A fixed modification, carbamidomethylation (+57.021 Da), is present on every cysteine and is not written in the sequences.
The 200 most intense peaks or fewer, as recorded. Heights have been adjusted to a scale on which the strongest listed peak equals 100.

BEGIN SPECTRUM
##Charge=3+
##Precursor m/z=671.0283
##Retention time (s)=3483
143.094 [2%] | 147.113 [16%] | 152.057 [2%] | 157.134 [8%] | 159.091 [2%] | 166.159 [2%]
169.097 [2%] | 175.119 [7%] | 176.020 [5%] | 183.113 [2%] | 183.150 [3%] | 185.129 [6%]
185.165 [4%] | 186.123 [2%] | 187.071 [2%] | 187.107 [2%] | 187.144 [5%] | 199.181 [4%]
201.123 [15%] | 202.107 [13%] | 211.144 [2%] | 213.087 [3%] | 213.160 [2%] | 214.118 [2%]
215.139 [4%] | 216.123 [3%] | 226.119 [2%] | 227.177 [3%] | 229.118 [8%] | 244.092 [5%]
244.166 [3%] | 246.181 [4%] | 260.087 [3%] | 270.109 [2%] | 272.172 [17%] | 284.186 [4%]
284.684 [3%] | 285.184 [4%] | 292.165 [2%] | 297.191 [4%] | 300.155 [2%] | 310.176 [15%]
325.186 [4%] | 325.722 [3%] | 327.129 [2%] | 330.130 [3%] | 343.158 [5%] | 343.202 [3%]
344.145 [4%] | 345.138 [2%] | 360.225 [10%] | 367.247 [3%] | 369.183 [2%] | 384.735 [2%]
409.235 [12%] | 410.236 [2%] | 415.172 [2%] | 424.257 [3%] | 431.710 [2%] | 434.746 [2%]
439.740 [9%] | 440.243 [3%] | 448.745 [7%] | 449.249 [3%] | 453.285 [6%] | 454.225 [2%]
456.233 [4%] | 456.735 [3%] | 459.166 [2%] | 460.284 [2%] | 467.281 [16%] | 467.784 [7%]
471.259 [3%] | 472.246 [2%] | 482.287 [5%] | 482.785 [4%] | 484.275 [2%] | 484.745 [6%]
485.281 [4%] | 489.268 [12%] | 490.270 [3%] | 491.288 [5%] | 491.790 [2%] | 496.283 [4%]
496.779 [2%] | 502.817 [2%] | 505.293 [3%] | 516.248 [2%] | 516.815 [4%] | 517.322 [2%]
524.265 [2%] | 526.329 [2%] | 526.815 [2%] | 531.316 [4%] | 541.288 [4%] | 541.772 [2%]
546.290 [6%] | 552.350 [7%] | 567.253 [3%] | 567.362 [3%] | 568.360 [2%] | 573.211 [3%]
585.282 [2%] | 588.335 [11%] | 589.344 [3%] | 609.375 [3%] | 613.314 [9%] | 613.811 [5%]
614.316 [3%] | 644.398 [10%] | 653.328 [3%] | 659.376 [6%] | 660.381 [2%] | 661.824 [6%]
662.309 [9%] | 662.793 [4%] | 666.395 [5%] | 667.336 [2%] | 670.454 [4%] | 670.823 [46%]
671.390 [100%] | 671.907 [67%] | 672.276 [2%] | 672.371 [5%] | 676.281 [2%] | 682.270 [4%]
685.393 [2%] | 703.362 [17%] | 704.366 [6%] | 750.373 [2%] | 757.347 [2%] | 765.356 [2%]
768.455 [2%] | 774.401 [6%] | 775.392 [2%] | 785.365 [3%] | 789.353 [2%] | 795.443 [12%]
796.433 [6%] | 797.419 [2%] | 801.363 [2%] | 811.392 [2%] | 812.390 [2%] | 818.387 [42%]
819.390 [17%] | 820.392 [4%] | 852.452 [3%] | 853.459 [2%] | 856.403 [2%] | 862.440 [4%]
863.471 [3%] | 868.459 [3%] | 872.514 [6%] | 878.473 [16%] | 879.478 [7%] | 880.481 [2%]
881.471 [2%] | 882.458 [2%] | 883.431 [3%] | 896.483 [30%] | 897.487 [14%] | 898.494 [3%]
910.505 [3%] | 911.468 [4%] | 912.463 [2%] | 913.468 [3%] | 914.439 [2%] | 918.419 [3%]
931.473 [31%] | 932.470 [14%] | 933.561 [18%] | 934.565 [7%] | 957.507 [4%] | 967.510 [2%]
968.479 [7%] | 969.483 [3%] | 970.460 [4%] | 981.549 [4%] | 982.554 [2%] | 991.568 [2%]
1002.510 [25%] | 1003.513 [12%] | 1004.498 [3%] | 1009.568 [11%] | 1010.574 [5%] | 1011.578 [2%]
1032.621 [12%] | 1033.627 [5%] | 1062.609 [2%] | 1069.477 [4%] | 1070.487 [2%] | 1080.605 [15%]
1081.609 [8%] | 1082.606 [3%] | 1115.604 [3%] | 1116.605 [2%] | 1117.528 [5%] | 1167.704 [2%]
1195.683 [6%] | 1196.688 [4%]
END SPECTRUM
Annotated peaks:
147.113 → y1
246.181 → y2
360.225 → y3
489.268 → y4
588.335 → y5
703.362 → y6
818.387 → y7
931.473 → y8
1002.510 → y9
1115.604 → y10
297.191 → b3
453.285 → b5
552.350 → b6
609.375 → b7
666.395 → b8
795.443 → b9
896.483 → b10
448.745 → b10++
1009.568 → b11
505.293 → b11++
1080.605 → b12
343.202 → y3-NH3
471.259 → y4-H2O
472.246 → y4-NH3
801.363 → y7-NH3
913.468 → y8-H2O
914.439 → y8-NH3
169.097 → b4-NH3++
325.186 → b8-NH3++
878.473 → b10-H2O
439.740 → b10-H2O++
991.568 → b11-H2O
496.283 → b11-H2O++
157.134 → int LA-CO
185.129 → int LA
186.123 → int NV-CO
187.071 → int GE
187.144 → int TL-CO
201.123 → int LD-CO
214.118 → int NV
215.139 → int TL
226.119 → int PAG
229.118 → int LD
244.092 → int EN
300.155 → int ALD
330.130 → int DDV
344.145 → int LDD
345.138 → int GGET
424.257 → int PAGVV
440.243 → b10-H2O++ 13C
449.249 → b10++ 13C
490.270 → y4 13C
496.779 → b11-H2O++ 13C
589.344 → y5 13C
704.366 → y6 13C
819.390 → y7 13C
820.392 → y7 13C2
879.478 → b10-H2O 13C
880.481 → b10-H2O 13C2
897.487 → b10 13C
898.494 → b10 13C2
932.470 → y8 13C
1003.513 → y9 13C
1010.574 → b11 13C
1011.578 → b11 13C2
1081.609 → b12 13C
1082.606 → b12 13C2
1116.605 → y10 13C
Sequences that fit:
1. KPAGVVGGETLALDDVENVK (high)
Formula: C87H147N23O31
Mass error: -0.1 ppm
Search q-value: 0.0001
Organism: Ectocarpus siliculosus

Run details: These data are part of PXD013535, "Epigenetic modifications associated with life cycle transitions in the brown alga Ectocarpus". The analysed material came from Ectocarpus siliculosus. Recorded for this sample: strain: Ec32; material: histones from isolated nuclei; extract: acid-extracted histones, SDS-PAGE gel band, protease digest. The digesting enzyme was trypsin. Tandem mass spectra were obtained on Q Exactive HF-X by means of HCD fragmentation.